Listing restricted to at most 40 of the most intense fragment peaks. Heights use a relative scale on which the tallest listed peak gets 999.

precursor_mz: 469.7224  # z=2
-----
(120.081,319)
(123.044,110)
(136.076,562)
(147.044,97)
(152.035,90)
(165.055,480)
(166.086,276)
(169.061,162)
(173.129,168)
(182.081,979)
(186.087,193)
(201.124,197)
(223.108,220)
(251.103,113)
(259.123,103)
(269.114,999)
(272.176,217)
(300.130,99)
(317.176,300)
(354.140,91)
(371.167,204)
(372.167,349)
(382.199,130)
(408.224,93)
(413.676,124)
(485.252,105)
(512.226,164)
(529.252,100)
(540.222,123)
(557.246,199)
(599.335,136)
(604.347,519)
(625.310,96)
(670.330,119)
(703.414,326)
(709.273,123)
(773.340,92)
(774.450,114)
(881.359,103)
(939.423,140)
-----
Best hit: GQNAWLSY, near certain
Mass error: +0.9 ppm; Order not shown by the fragments: G1-Q2
Marked peaks: 136.076 Imm-Y, 169.061 b2-NH3, 173.129 LS-CO internal, 182.081 y1, 186.087 b2, 201.124 LS internal, 251.103 y2-H2O, 269.114 y2, 300.130 b3, 354.140 b4-NH3, 371.167 b4, 372.167 NAW internal, 382.199 y3, 485.252 NAWL internal, 529.252 a5, 540.222 b5-NH3, 557.246 b5, 670.330 b6

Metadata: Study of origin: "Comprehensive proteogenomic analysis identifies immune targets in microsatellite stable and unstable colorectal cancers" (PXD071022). The sample under study is from Homo sapiens. Peptides analyzed as is, no protease digest. Instrument: Orbitrap Ascend.